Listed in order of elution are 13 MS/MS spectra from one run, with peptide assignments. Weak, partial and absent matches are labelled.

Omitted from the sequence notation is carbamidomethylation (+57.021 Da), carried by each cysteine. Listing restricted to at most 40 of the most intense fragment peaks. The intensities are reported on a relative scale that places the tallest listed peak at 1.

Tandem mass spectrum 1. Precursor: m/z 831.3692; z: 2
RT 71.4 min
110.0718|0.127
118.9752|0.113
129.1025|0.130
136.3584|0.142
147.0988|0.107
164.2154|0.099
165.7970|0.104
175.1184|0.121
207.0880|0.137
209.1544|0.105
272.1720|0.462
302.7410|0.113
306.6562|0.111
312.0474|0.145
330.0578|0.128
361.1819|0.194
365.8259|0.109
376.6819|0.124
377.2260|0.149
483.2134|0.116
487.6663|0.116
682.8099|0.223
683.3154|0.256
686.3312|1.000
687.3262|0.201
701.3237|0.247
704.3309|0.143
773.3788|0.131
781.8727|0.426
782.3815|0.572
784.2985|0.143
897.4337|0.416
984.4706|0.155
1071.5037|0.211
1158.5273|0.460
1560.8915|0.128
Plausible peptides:
#1 VVS[Phospho]HSSSPVGGPEGER isolated at M+1	firm, 98%
Backbone bonds with an ion: 7 of 15 | Protein: G protein-regulated inducer of neurite outgrowth 3 (GPRIN3, Q6ZVF9)
Peaks accounted for: imm(H) at 110.0718; y1 at 175.1184; y3 at 361.1819; y14-H3PO4^2+ at 682.8099; y7-H2O at 683.3154; y7 at 701.3237; prec-H3PO4^2+ at 781.8727; y8-H2O at 782.3815; y9 at 897.4337; y10 at 984.4706; y11 at 1071.5037; y12 at 1158.5273

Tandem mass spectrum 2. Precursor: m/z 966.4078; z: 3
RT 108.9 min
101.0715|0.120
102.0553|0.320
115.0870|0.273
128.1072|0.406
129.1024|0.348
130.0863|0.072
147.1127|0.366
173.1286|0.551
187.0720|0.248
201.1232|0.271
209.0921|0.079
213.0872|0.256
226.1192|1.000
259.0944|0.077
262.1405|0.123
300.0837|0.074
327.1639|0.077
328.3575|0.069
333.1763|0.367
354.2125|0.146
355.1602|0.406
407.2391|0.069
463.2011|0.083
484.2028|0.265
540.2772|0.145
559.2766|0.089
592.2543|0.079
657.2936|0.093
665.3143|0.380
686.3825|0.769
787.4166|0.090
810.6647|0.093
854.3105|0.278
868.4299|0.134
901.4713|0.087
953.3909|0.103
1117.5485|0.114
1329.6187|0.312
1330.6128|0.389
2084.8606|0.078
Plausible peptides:
#1 VTPQEEADS[Phospho]DVGEEPDSENTPQKADK isolated at M+2	fair, 80%
#2 VT[Phospho]PQEEADSDVGEEPDSENTPQKADK isolated at M+2	speculative, 5%
Protein: FYVE, RhoGEF and PH domain-containing protein 3 (FGD3, Q5JSP0)
Peaks accounted for (best match): imm(Q) at 101.0715; imm(E) at 102.0553; y1-H2O at 129.1024; y1-NH3 at 130.0863; y1 at 147.1127; a2 at 173.1286; b2 at 201.1232; y2 at 262.1405; internal TPQ at 327.1639; y3 at 333.1763; internal PQK at 354.2125; internal PQE at 355.1602; internal PQEE at 484.2028; internal PQKAD at 540.2772; y10^2+ at 559.2766; y12^2+ at 665.3143; y6 at 686.3825; y8 at 901.4713; y10 at 1117.5485; y12 at 1329.6187; y12 isotope at 1330.6128

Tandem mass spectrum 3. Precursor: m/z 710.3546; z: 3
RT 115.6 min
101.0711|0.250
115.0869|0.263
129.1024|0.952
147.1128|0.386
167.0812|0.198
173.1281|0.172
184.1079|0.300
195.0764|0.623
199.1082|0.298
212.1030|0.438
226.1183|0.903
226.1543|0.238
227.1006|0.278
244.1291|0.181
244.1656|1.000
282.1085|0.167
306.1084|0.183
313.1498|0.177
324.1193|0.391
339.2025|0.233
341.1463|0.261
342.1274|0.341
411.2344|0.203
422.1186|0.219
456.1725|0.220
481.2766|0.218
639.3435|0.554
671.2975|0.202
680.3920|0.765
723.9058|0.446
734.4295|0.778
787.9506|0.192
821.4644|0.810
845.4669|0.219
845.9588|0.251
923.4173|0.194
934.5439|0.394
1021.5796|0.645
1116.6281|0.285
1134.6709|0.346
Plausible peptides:
#1 NPEDKSPQLSLSPRPAS[Phospho]PK isolated at M+1	firm, 99%
Backbone bonds with an ion: 6 of 18 | Protein: Protein Wiz (WIZ, O95785)
Peaks accounted for: imm(Q) at 101.0711; y1-H2O at 129.1024; y1 at 147.1128; a2 at 184.1079; b2-NH3 at 195.0764; internal PE-CO at 199.1082; b2 at 212.1030; internal PQ at 226.1183; y2-H2O at 226.1543; internal PE at 227.1006; internal DK at 244.1291; y2 at 244.1656; a3 at 313.1498; b3-NH3 at 324.1193; internal PQL at 339.2025; b3 at 341.1463; internal PED at 342.1274; y8-H3PO4^2+ at 411.2344; b4 at 456.1725; y5-H3PO4 at 481.2766; b6 at 671.2975; y13-H3PO4^2+ at 680.3920; y14-H3PO4^2+ at 723.9058; y7-H3PO4 at 734.4295; y15-H3PO4^2+ at 787.9506; y8-H3PO4 at 821.4644; y16-H3PO4^2+ at 845.4669; y9-H3PO4 at 934.5439; y10-H3PO4 at 1021.5796; y11-H3PO4 at 1134.6709

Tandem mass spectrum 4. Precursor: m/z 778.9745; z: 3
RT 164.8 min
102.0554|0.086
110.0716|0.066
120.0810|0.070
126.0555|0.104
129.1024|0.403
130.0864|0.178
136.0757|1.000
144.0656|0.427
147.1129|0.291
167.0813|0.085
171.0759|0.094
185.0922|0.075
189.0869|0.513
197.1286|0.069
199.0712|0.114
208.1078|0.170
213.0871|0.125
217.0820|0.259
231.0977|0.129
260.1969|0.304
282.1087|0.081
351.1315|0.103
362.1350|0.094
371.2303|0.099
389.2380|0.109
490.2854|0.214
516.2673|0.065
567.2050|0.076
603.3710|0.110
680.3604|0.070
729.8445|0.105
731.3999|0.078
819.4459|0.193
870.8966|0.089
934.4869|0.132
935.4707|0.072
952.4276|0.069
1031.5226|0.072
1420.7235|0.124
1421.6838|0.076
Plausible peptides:
#1 DTYSDRSGS[Phospho]SS[Phospho]PDSEITELK isolated at M+1	speculative, 15%
#2 DTYSDRS[Phospho]GSSS[Phospho]PDSEITELK isolated at M+1	speculative, 15%
#3 DTYSDRSGSS[Phospho]S[Phospho]PDSEITELK isolated at M+1	speculative, 15%
#4 DTYS[Phospho]DRSGSSS[Phospho]PDSEITELK isolated at M+1	speculative, 15%
#5 something unlisted	tentative, 40%
Peaks accounted for (best match): imm(E) at 102.0554; y1-H2O at 129.1024; y1-NH3 at 130.0864; imm(Y) at 136.0757; y1 at 147.1129; internal PD-CO at 185.0922; a2 at 189.0869; b2-H2O at 199.0712; internal PD at 213.0871; b2 at 217.0820; internal TE at 231.0977; y2 at 260.1969; b3-H2O at 362.1350; y3-H2O at 371.2303; y3 at 389.2380; y4 at 490.2854; y9^2+ at 516.2673; y5 at 603.3710; y7 at 819.4459; y9 at 1031.5226

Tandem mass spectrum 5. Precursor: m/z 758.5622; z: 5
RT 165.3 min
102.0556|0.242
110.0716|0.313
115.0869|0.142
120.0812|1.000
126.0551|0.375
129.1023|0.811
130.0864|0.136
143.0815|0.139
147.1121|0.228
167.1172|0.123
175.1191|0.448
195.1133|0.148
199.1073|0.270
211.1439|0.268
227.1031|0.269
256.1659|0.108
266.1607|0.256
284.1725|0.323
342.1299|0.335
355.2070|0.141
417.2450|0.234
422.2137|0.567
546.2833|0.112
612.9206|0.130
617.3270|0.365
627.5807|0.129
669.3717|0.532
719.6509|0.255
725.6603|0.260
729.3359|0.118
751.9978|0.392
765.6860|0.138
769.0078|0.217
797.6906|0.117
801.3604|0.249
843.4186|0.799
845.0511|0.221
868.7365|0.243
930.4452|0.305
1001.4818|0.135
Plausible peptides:
#1 AAIPPPVYEEQDRPRS[Phospho]PTGPSNSFLANM[Oxidation]GGTVAHK isolated at M+1	speculative, 25%
#2 AAIPPPVYEEQDRPRSPTGPS[Phospho]NSFLANM[Oxidation]GGTVAHK isolated at M+1	speculative, 15%
#3 AAIPPPVYEEQDRPRSPTGPSNS[Phospho]FLANM[Oxidation]GGTVAHK isolated at M+1	speculative, 10%
#4 something unlisted	tentative, 50%
Peaks accounted for (best match): imm(E) at 102.0556; imm(H) at 110.0716; a2 at 115.0869; imm(F) at 120.0812; y1-H2O at 129.1023; y1-NH3 at 130.0864; b2 at 143.0815; y1 at 147.1121; b3 at 256.1659; y2-H2O at 266.1607; y2 at 284.1725; y3 at 355.2070; y7 at 669.3717; y17-H2O^2+ at 843.4186; y9 at 930.4452; y10 at 1001.4818

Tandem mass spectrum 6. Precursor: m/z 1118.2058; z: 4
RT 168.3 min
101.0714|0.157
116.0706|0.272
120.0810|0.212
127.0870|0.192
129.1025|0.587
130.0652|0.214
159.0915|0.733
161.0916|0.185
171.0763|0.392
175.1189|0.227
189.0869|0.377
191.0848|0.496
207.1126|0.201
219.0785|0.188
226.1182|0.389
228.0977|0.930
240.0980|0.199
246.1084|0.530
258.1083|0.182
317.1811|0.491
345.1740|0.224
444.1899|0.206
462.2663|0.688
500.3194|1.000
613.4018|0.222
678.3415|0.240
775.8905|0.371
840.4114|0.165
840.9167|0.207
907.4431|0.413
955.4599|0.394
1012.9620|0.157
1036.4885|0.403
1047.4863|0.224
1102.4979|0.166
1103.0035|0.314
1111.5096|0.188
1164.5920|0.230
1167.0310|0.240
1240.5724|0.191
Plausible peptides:
#1 STGVSFWTQDS[Phospho]DENEQEQQS[Phospho]DTEEGSNKKETQTDSISR isolated at M+2	tentative, 45%
#2 STGVSFWT[Phospho]QDSDENEQEQQS[Phospho]DTEEGSNKKETQTDSISR isolated at M+2	speculative, 30%
#3 STGVS[Phospho]FWTQDSDENEQEQQS[Phospho]DTEEGSNKKETQTDSISR isolated at M+2	speculative, 10%
#4 something unlisted	speculative, 15%
Protein: Protein phosphatase 1 regulatory subunit 12A (PPP1R12A, O14974)
Peaks accounted for (best match): imm(Q) at 101.0714; imm(F) at 120.0810; imm(W) at 159.0915; a2 at 161.0916; b2-H2O at 171.0763; y1 at 175.1189; b2 at 189.0869; b3-H2O at 228.0977; internal EQ-H2O at 240.0980; b3 at 246.1084; internal EQ at 258.1083; a4 at 317.1811; b4 at 345.1740; y4 at 462.2663; y6 at 678.3415; y14^2+ at 775.8905; y15^2+ at 840.4114; y15^2+ isotope at 840.9167; y8 at 907.4431; y17^2+ at 955.4599; y18^2+ at 1012.9620; y9 at 1036.4885; y19-H3PO4^2+ at 1047.4863; y20-H3PO4^2+ at 1111.5096; y10 at 1164.5920

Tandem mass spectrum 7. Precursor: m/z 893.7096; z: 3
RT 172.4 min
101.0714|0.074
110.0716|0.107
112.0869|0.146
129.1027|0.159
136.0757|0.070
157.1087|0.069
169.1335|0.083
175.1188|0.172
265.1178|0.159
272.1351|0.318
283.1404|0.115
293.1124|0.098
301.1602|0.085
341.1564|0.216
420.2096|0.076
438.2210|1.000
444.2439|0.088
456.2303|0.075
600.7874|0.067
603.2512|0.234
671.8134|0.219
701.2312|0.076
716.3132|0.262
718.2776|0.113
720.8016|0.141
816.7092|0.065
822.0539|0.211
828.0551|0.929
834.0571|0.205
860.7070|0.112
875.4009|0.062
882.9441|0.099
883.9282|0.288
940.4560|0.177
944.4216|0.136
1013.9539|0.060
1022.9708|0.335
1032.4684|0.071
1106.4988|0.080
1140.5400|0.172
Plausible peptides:
#1 RDS[Phospho]FDDRGPSLNPVLDYDHGS[Phospho]R isolated at M+1	good, 95%
Backbone bonds with an ion: 5 of 21 | Protein: Matrin-3 (MATR3, P43243)
Peaks accounted for: imm(H) at 110.0716; imm(R-NH3) at 112.0869; imm(Y) at 136.0757; y1-H2O at 157.1087; y1 at 175.1188; b2 at 272.1351; y3-H3PO4 at 301.1602; b3-H3PO4 at 341.1564; y4-H3PO4 at 438.2210; b5-H3PO4 at 603.2512; b12-H3PO4^2+ at 671.8134; b5 at 701.2312; y6-H3PO4 at 716.3132; b6-H3PO4 at 718.2776; b12^2+ at 720.8016; prec-H3PO4^3+ at 860.7070; b15^2+ at 875.4009; y16-H3PO4^2+ at 882.9441; b16-H3PO4^2+ at 883.9282; y17-H3PO4^2+ at 940.4560; y8-H3PO4 at 944.4216; b18-H3PO4^2+ at 1022.9708; y10-H3PO4 at 1140.5400

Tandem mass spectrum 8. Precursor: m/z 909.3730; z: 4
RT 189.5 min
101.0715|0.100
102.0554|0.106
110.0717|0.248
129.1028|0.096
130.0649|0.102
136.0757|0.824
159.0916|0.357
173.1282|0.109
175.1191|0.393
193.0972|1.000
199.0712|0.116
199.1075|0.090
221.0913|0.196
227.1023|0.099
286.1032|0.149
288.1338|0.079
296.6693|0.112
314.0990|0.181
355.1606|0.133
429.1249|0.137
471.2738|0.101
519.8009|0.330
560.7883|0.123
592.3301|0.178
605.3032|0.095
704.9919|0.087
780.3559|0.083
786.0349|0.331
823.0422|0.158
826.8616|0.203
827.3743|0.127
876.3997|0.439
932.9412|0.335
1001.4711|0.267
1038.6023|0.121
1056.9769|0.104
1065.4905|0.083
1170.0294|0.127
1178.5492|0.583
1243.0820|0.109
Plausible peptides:
#1 GYDS[Phospho]EDDTWEPEQHLVNCEEYIHDFNRR isolated at M+1	fair, 65%
#2 GYDSEDDT[Phospho]WEPEQHLVNCEEYIHDFNRR isolated at M+1	speculative, 20%
Protein: Chromodomain Y-like protein (CDYL, Q9Y232)
Peaks accounted for (best match): imm(Q) at 101.0715; imm(E) at 102.0554; imm(H) at 110.0717; imm(Y) at 136.0757; imm(W) at 159.0916; y1 at 175.1191; a2 at 193.0972; internal EP-CO at 199.1075; b2 at 221.0913; internal EP at 227.1023; internal TW at 288.1338; y4^2+ at 296.6693; internal PEQ at 355.1606; y8^2+ at 560.7883; y4 at 592.3301; internal PEQHL at 605.3032; y18^3+ at 786.0349; y12^2+ at 826.8616; y13^2+ at 876.3997; y14^2+ at 932.9412; y15^2+ at 1001.4711; y16^2+ at 1065.4905; y18-NH3^2+ at 1170.0294; y18^2+ at 1178.5492

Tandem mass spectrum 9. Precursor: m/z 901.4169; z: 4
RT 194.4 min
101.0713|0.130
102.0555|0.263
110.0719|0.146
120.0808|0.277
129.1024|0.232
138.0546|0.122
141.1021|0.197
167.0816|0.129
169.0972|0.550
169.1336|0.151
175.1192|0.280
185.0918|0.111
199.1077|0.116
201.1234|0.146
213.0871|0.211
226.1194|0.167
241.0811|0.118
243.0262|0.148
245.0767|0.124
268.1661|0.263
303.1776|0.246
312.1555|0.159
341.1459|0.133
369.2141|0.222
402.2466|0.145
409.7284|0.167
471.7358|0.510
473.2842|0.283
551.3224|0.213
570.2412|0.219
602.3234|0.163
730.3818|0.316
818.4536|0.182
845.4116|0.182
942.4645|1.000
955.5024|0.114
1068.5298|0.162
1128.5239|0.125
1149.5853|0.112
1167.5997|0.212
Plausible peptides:
#1 GPSPLVTM[Oxidation]TPAVPAVT[Phospho]PVDEESSDGEPDQEAVQR isolated at M+1	tentative, 50%
#2 GPSPLVTM[Oxidation]TPAVPAVTPVDEES[Phospho]SDGEPDQEAVQR isolated at M+1	speculative, 15%
#3 GPSPLVTM[Oxidation]TPAVPAVTPVDEESS[Phospho]DGEPDQEAVQR isolated at M+1	speculative, 10%
#4 GPSPLVTM[Oxidation]T[Phospho]PAVPAVTPVDEESSDGEPDQEAVQR isolated at M+1	speculative, 5%
#5 something unlisted	speculative, 20%
Protein: Isoform 4 of Serine/threonine-protein kinase SIK3 (SIK3, Q9Y2K2-8)
Peaks accounted for (best match): imm(Q) at 101.0713; imm(E) at 102.0555; internal PA-CO at 141.1021; internal PS-H2O at 167.0816; internal PA at 169.0972; y1 at 175.1192; internal PS at 185.0918; internal TP at 199.1077; internal VT at 201.1234; internal PD at 213.0871; internal DE at 245.0767; internal PAV at 268.1661; y2 at 303.1776; internal PVD at 312.1555; internal PDQ at 341.1459; internal TPAV at 369.2141; y3 at 402.2466; y8^2+ at 471.7358; y4 at 473.2842; b6 at 551.3224; internal PVDEE at 570.2412; y5 at 602.3234; y6 at 730.3818; y7 at 845.4116; y8 at 942.4645; b11 at 1068.5298; y10 at 1128.5239; b12-H2O at 1149.5853; b12 at 1167.5997

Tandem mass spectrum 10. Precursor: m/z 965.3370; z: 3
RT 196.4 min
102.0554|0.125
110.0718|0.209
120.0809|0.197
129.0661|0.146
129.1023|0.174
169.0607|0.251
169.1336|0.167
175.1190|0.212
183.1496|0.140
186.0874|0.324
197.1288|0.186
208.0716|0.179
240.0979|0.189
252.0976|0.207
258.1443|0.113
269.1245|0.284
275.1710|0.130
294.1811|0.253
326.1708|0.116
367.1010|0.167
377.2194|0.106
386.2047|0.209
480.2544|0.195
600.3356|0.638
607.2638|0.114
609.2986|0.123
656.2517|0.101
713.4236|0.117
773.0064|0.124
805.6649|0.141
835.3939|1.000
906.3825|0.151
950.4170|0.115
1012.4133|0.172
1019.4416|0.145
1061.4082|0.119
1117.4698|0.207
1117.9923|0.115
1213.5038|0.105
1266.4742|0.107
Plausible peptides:
#1 GQT[Phospho]PLT[Phospho]EGS[Phospho]EDLDGHS[Phospho]DPEESFAR	good, 90%
Precursor error: +2.9 ppm | Backbone bonds with an ion: 8 of 23 | Protein: Reticulophagy regulator 3 (RETREG3, Q86VR2)
Peaks accounted for: imm(E) at 102.0554; imm(H) at 110.0718; imm(F) at 120.0809; b2-NH3 at 169.0607; y1 at 175.1190; b2 at 186.0874; b3-H3PO4 at 269.1245; b3 at 367.1010; y4 at 480.2544; y11-H3PO4^2+ at 607.2638; y5 at 609.2986; y11^2+ at 656.2517; y7 at 835.3939; y8 at 950.4170; y9-H3PO4 at 1019.4416

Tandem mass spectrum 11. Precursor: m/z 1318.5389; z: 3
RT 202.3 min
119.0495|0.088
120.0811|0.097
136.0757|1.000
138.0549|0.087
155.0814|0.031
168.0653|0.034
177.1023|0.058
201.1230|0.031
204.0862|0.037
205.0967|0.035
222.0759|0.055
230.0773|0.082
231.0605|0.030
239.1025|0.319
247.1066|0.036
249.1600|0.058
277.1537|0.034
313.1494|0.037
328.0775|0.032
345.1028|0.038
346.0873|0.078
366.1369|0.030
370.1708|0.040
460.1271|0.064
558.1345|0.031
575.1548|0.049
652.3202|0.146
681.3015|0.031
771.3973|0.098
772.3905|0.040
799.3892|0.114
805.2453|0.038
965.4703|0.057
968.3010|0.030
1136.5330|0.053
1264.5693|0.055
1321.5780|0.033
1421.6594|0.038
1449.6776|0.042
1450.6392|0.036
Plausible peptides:
#1 GFGSFRFPS[Phospho]GNQGGAGPSQGSGGGTGGSVYTEDNDDDLYG isolated at M+2	tentative, 40%
#2 GFGSFRFPS[Phospho]GNQGGAGPSQGSGGGTGGSVYTEDN[Deamidated]DDDLYG isolated at M+1	speculative, 10%
#3 something unlisted	tentative, 50%
Peaks accounted for (best match): imm(F) at 120.0811; imm(Y) at 136.0757; internal GP at 155.0814; a2 at 177.1023; b2 at 205.0967; internal DN at 230.0773; internal DD at 231.0605; y2 at 239.1025; internal LY-CO at 249.1600; internal LY at 277.1537; internal PSQ at 313.1494; internal DND at 345.1028; internal DDD at 346.0873; internal GPSQ at 370.1708; b6 at 652.3202; a7 at 771.3973; b7 at 799.3892; b9-H3PO4 at 965.4703; b11-H3PO4 at 1136.5330; b12-H3PO4 at 1264.5693; b15-H3PO4 at 1449.6776

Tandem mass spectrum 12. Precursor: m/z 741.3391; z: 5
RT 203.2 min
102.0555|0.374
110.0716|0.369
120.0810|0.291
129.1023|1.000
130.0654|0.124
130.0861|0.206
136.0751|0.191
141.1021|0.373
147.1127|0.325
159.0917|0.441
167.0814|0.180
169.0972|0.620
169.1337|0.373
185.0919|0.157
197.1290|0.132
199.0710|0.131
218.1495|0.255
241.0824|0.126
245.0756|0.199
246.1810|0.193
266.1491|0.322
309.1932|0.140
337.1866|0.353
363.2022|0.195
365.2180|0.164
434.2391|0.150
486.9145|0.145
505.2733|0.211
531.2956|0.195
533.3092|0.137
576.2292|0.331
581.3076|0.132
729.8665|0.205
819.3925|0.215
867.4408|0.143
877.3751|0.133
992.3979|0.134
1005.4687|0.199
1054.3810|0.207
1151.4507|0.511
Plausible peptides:
#1 KAEDLDFWLSTT[Phospho]PPPAPAPAPAPVPSTDECEDAK isolated at M+2	speculative, 30%
#2 KAEDLDFWLS[Phospho]TTPPPAPAPAPAPVPSTDECEDAK isolated at M+2	speculative, 20%
#3 KAEDLDFWLST[Phospho]TPPPAPAPAPAPVPSTDECEDAK isolated at M+2	speculative, 10%
#4 something unlisted	tentative, 40%
Peaks accounted for (best match): imm(E) at 102.0555; imm(F) at 120.0810; y1-H2O at 129.1023; y1-NH3 at 130.0861; y1 at 147.1127; imm(W) at 159.0917; y2 at 218.1495; internal PPA at 266.1491; internal PAPA at 337.1866; internal PPPA at 363.2022; internal PAPV at 365.2180; internal PPAPA at 434.2391; internal PAPAPA at 505.2733; internal PPPAPA at 531.2956; internal PAPAPV at 533.3092; y10^2+ at 576.2292; b7 at 819.3925; b8 at 1005.4687; y10 at 1151.4507

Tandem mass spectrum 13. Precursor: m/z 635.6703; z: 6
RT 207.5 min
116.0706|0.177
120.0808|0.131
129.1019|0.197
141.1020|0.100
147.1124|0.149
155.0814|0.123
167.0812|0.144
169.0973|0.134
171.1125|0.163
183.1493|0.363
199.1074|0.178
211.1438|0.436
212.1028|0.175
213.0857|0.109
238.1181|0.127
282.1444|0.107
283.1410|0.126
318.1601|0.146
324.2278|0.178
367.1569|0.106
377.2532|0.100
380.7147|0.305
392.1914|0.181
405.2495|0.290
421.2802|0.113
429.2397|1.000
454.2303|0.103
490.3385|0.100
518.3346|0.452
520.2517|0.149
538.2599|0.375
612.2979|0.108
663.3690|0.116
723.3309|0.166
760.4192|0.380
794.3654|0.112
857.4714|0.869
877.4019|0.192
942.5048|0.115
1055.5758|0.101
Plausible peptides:
#1 AS[Phospho]PATQPPPLLPPSATGPDATVGGPAPTPLLPPSATASVK isolated at M+2	tentative, 50%
#2 ASPAT[Phospho]QPPPLLPPSATGPDATVGGPAPTPLLPPSATASVK isolated at M+2	speculative, 10%
#3 something unlisted	tentative, 40%
Peaks accounted for (best match): y1-H2O at 129.1019; internal PA-CO at 141.1020; y1 at 147.1124; internal GP at 155.0814; internal PA at 169.0973; internal PT-CO at 171.1125; internal PL-CO at 183.1493; internal PT at 199.1074; internal PL at 211.1438; internal GGP at 212.1028; internal PD at 213.0857; b3-H3PO4 at 238.1181; internal PPS at 282.1444; internal GGPA at 283.1410; internal PLL at 324.2278; y8^2+ at 380.7147; internal PPPL at 405.2495; internal PPLL at 421.2802; y9^2+ at 429.2397; internal PPSAT at 454.2303; internal PPPLL at 518.3346; b6-H3PO4 at 538.2599; y7 at 663.3690; y8 at 760.4192; y9 at 857.4714; b10-H3PO4 at 942.5048

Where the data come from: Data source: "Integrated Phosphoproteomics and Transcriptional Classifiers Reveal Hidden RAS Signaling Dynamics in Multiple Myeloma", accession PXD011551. The sample was obtained from Homo sapiens. Experimental condition: health: multiple myeloma; strain: MM.1S; extract: phosphopeptide enrichment (Fe3+-IMAC). Digestion protease: trypsin. Acquired on Q Exactive Plus with HCD.